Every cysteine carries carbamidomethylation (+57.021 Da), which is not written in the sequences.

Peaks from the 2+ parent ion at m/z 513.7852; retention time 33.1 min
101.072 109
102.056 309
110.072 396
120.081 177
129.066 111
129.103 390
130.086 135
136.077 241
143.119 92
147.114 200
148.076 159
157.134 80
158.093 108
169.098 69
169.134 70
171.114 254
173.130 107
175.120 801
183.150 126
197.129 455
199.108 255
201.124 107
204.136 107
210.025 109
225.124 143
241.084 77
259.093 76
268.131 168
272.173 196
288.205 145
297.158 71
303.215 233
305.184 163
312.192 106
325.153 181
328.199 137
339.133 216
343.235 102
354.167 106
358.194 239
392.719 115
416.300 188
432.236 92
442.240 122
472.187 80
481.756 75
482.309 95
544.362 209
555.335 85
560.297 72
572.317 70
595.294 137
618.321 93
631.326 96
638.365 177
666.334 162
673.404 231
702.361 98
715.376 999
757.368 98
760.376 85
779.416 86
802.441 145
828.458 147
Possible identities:
#1 [-17.0265]-QIEEQIKR - good
Calculated monoisotopic mass: 1025.5506 Da
Error: +5.1 ppm
Share of listed intensity explained: 30%
Cleavages seen: 6 of 7
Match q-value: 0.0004
Precursor neutral mass: 1025.556 Da
Annotation: Imm-Q = 101.072 | Imm-E = 102.056 | y1-NH3 = 158.093 | y1 = 175.120 | a2 = 197.129 | b2 = 225.124 | y2 = 303.215 | y5-H2O 2+ = 328.199 | b3 = 354.167 | y6-H2O 2+ = 392.719 | y3 = 416.300 | y4 = 544.362 | y5 = 673.404 | y6 = 802.441

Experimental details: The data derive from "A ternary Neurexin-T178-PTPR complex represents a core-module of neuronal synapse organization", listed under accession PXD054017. The study's record names Mus musculus and Rattus norvegicus. The peptides result from digestion with trypsin. How were the ions fragmented? By HCD.